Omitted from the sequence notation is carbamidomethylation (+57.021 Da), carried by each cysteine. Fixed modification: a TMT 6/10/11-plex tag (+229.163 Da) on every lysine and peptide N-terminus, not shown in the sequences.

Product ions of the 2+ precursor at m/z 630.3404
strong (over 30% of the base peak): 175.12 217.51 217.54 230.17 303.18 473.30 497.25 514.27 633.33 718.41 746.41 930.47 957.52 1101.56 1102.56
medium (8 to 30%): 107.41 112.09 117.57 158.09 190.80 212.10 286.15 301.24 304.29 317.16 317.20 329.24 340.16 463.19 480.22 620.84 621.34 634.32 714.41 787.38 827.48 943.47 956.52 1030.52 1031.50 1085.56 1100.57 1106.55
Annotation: 112.09 is imm. R-NH3 | 158.09 is y1-NH3 | 175.12 is y1 | 212.10 is internal-PN | 230.17 is whole tag | 286.15 is y2-NH3 | 303.18 is y2 | 317.20 is b1 | 340.16 is internal-PNQ | 473.30 is b3 | 497.25 is y4-NH3 | 514.27 is y4 | 621.34 is p-H2O 2+ | 633.33 is b4 | 718.41 is a5 | 746.41 is b5 | 787.38 is y6 | 943.47 is y8 | 957.52 is b7 | 1085.56 is b8
Candidates, best first:
#1 SGVCIPNQR (secure, 99%)
Modifications: only the fixed ones
Chemical formula: C49[13C]4H91N16[15N]O16S
Calculated monoisotopic mass: 1258.6655 Da
Error: +0.6 ppm
Share of listed intensity explained: 58%
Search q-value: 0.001
From protein: Complement factor I (Cfi, Q9WUW3)
Taxon: Rattus norvegicus
Measured neutral mass: 1258.666 Da

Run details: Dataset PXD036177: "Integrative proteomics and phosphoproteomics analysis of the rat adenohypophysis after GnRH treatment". Derived from Rattus norvegicus. Recorded for this sample: material: adenohypophysis; multiplexed conditions: negative control and GnRH (gonadorelin) treated. Protease for the digest: trypsin. These are HCD spectra acquired on Q Exactive HF.